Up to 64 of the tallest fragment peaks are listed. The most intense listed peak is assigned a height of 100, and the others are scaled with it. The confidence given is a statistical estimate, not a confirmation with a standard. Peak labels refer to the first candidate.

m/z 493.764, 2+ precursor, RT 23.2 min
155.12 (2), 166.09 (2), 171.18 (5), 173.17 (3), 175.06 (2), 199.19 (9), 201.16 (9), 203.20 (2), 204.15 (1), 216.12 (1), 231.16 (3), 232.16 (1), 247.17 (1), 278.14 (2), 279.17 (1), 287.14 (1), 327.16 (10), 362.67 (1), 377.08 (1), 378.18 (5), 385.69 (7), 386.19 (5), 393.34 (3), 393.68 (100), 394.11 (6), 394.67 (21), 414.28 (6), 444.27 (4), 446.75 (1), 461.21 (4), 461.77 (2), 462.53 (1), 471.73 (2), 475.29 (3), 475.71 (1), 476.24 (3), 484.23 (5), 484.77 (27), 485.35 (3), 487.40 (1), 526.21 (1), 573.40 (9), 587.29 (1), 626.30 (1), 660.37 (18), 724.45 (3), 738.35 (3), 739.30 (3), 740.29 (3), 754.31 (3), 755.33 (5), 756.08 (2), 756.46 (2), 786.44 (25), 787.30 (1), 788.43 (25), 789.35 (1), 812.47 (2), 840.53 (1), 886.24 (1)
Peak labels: 573.40 is y5, 660.37 is y6, 788.43 is y7, 444.27 is y8++, 199.19 is b2, 327.16 is b3, 414.28 is b4, 171.18 is a2, 484.77 is precursor-H2O++, 789.35 is y7 isotope
Likeliest peptide: VVQSPDSVR 0.99
PTMs: none | Molecular formula: C41H71N13O15 | Matched intensity: 30% | Backbone bonds with an ion: 4 of 8 | From protein: NAD(P) transhydrogenase, mitochondrial (AB1Y20_001722, A0AB34K939) | Location: 93-101 | Order taken from the database: P5-R9

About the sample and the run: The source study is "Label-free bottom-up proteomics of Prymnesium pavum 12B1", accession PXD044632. Species sampled: Prymnesium parvum. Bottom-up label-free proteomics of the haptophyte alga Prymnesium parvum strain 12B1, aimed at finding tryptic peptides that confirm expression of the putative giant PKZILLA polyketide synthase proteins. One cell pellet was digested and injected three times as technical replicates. The proteins had been digested by trypsin. Spectra from Orbitrap Fusion, fragmentation method CID. Low-resolution MS/MS; allow 0.5 m/z on fragment masses.